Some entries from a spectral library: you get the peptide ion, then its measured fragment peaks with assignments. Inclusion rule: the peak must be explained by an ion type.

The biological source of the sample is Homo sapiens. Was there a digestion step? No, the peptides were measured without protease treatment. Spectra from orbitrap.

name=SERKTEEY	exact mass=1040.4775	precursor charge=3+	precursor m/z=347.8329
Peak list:
[136.076, 100] "Y immonium"
[182.082, 20] "y(1)"
[189.087, 10] "a(2)"
[217.082, 5] "b(2)"
[301.667, 5] "b(5)++"
[366.189, 5] "b(6)++"
[373.183, 9] "b(3)"
[501.280, 4] "b(4)"
END
Estimated confidence: 99%

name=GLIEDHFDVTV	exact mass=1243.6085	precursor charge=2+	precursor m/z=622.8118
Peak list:
[86.097, 100] "L/I immonium"
[102.055, 5] "E immonium"
[110.072, 22] "H immonium"
[118.086, 35] "y(1)"
[120.081, 36] "F immonium"
[143.118, 29] "a(2)"
[171.113, 11] "b(2)"
[187.108, 6] "int DV-CO"
[201.123, 25] "y(2)-H2O"
[215.103, 18] "int DV"
[215.139, 5] "int IE-CO"
[219.134, 60] "y(2)"
[243.134, 6] "int IE"
[284.197, 5] "b(3)"
[400.161, 6] "int DHF"
[665.326, 8] "b(6)"
[812.394, 11] "b(7)"
[909.411, 5] "b(8)-H2O"
[927.419, 67] "b(8)"
[998.491, 20] "a(9)"
[1008.472, 6] "b(9)-H2O"
[1026.489, 71] "b(9)"
[1109.519, 21] "b(10)-H2O"
[1127.536, 17] "b(10)"
END
Estimated confidence: 99%

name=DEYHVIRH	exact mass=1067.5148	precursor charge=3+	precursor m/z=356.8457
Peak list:
[136.076, 47] "Y immonium"
[156.077, 22] "y(1)"
[217.083, 17] "a(2)"
[312.178, 7] "y(2)"
[369.261, 6] "int VIR"
[425.263, 31] "y(3)"
[524.332, 100] "y(4)"
[661.391, 51] "y(5)"
[935.484, 10] "y(7)-H2O"
END
Estimated confidence: 99%

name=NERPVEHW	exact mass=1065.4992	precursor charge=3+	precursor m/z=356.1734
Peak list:
[159.092, 100] "W immonium"
[205.098, 29] "y(1)"
[366.178, 21] "int VEH"
[383.168, 12] "b(3)-NH3"
[453.189, 91] "y(3)-H2O"
[471.200, 69] "y(3)"
[482.273, 28] "int ERPV"
[570.269, 48] "y(4)"
[667.322, 82] "y(5)"
[708.332, 12] "b(6)-NH3"
[823.423, 61] "y(6)"
END
Estimated confidence: 99%

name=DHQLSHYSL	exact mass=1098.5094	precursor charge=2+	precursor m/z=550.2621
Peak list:
[86.097, 58] "L/I immonium"
[110.072, 35] "H immonium"
[132.102, 24] "y(1)"
[136.076, 90] "Y immonium"
[219.134, 24] "y(2)"
[225.098, 21] "a(2)"
[253.093, 86] "b(2)"
[350.663, 14] "b(6)-H2O++"
[381.152, 25] "b(3)"
[563.259, 10] "b(5)-H2O"
[581.267, 17] "b(5)"
[606.290, 10] "y(5)"
[690.331, 28] "a(6)"
[700.313, 30] "b(6)-H2O"
[718.326, 100] "b(6)"
[829.421, 10] "y(7)-H2O"
[881.388, 34] "b(7)"
[950.407, 34] "b(8)-H2O"
[968.425, 39] "b(8)"
[1099.515, 39] "precursor"
END
Estimated confidence: 99%

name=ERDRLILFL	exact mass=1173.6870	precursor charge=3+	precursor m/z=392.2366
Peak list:
[86.097, 49] "L/I immonium"
[120.081, 40] "F immonium"
[132.102, 30] "y(1)"
[279.143, 4] "b(4)++"
[279.171, 4] "y(2)"
[335.686, 5] "b(5)++"
[401.179, 2] "b(3)"
[439.769, 3] "b(7)-H2O++"
[440.259, 2] "b(7)-NH3++"
[653.340, 2] "b(5)-NH3"
[755.451, 14] "a(6)"
[766.417, 3] "b(6)-NH3"
[783.444, 33] "b(6)"
[868.536, 62] "a(7)"
[879.503, 2] "b(7)-NH3"
[896.529, 94] "b(7)"
[1015.604, 100] "a(8)"
[1043.599, 66] "b(8)"
END
Estimated confidence: 99%